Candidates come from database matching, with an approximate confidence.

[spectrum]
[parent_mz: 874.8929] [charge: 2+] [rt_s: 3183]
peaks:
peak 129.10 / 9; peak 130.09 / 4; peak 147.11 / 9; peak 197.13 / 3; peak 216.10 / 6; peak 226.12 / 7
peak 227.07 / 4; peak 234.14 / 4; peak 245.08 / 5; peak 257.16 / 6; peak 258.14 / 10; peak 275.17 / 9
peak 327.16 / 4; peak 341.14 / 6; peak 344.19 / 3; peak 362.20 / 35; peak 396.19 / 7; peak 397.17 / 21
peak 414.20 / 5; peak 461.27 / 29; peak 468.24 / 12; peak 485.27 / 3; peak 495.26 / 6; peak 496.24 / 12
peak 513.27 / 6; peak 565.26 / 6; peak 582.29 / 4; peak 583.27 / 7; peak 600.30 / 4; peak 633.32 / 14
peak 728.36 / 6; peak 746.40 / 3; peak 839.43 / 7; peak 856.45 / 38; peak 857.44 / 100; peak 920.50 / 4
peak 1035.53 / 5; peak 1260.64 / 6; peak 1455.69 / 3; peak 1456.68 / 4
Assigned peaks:
| m/z | ion |
|---|---|
| 129.10 | y1-18 |
| 147.11 | y1 |
| 1260.64 | y13 |
| 1035.53 | y11 |
| 245.08 | b2 |
| 920.50 | y10 |
| 130.09 | y1-17 |
| 227.07 | b2-18 |
| 234.14 | y2 |
Top hit: EDEDPQDGGSLASTLSK
Probability correct: 90%
Formula: C70H113N19O33 | Calculated mass: 1747.7748 Da | Bond coverage: 6 of 16 | Organism: Homo sapiens | Observed mass: 1747.771 Da

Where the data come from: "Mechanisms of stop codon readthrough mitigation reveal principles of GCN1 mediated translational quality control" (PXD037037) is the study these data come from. The study covers Caenorhabditis elegans and Homo sapiens. Digestion was done with trypsin. Acquisition: HCD on Q Exactive HF.